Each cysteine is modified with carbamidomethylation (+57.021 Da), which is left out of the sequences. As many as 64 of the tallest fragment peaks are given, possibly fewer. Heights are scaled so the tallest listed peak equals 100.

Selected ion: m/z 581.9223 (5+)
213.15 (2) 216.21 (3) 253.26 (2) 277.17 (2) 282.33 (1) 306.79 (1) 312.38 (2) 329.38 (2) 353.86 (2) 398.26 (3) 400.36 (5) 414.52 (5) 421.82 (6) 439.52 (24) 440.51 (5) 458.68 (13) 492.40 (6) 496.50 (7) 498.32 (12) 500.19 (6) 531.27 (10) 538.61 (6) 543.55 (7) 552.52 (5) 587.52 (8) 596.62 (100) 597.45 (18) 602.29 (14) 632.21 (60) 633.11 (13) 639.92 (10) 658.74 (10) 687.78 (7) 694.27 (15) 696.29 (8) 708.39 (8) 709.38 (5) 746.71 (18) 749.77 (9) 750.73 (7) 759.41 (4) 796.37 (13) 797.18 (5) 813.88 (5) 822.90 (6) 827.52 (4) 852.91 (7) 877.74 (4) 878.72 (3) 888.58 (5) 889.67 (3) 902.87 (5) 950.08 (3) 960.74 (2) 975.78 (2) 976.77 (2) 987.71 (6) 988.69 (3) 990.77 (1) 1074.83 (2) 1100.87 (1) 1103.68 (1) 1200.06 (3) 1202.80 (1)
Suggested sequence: SKPGLSWAYLVLVTQAGGSLPALHFHR (confidence 99%)
Molecular formula: C136H209N37O34
Monoisotopic mass: 2904.5763 Da
Precursor mass error: -0.4 ppm
Neutral mass: 2904.575 Da
Residues the ladder does not order: S1-K2, P3-A8, Y9-L12, A16-L20, P21-R27
What each peak is: y7++ at 439.52, y12++ at 632.21, y13++ at 696.29, y14++ at 746.71, y14+++ at 498.32, y15++ at 796.37, y15+++ at 531.27, b2 at 216.21, b8 at 827.52, b12++ at 658.74, y11++ or y4 at 596.62

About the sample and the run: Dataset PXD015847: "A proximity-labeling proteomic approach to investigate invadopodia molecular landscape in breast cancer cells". The sample was prepared from Homo sapiens. Recorded for this sample: strain: MDA-MB-231; material: cells; extract: avidin pulldown of biotinylated proteins. Cleaved with trypsin. Source instrument: LTQ Orbitrap Velos. The fragment scans are low resolution (about ±0.5 m/z).